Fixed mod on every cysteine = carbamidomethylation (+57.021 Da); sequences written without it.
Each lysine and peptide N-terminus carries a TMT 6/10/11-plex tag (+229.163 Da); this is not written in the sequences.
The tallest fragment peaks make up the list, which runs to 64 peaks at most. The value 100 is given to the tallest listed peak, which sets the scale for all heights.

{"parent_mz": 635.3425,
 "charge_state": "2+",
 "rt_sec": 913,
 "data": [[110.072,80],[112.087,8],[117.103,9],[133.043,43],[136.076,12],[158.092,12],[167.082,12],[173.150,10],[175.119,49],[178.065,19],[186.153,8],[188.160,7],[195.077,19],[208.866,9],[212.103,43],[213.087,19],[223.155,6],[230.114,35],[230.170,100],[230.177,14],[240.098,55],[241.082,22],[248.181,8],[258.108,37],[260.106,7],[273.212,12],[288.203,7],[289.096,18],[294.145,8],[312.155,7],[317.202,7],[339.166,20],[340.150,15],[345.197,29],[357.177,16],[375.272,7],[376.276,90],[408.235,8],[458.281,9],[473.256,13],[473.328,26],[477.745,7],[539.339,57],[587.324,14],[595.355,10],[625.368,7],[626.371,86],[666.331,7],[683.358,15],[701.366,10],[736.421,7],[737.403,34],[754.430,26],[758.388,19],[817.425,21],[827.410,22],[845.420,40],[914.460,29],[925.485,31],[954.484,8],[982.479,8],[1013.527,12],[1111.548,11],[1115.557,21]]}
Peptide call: DLENGSHIR
Confidence in the match: 0.99
PTMs: only the fixed ones; Chemical formula: C50[13C]4H89N16[15N]O18; Calculated mass: 1268.6676 Da; Error: +2.2 ppm; Matched intensity: 37%; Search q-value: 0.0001; Source protein: DNA replication licensing factor MCM3 (MCM3, P25205); Position in protein: 328-336; Taxon: Homo sapiens; Neutral mass: 1268.670 Da
Annotation: tag ion (230.170), Imm-H (110.072), y1 (175.119), b6 (845.420), y8 (925.485), b1 (345.197), b6-H2O (827.410), a6 (817.425), internal-LEN-H2O (339.166), b5 (758.388), internal-LEN (357.177), y6 (683.358), b3 (587.324), y1-NH3 (158.092), b4 (701.366), b2 (458.281), b7 (982.479), a7 (954.484), Imm-R-NH3 (112.087), y3-NH3 (408.235), y2 (288.203), y6-NH3 (666.331), a1 (317.202)

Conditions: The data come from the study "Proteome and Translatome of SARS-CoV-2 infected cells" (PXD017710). Sample from Homo sapiens. Experimental condition: run type: fraction series; material: cells; fraction: 1. Protein cleavage by trypsin. Fragmentation: HCD; instrument: Q Exactive HF.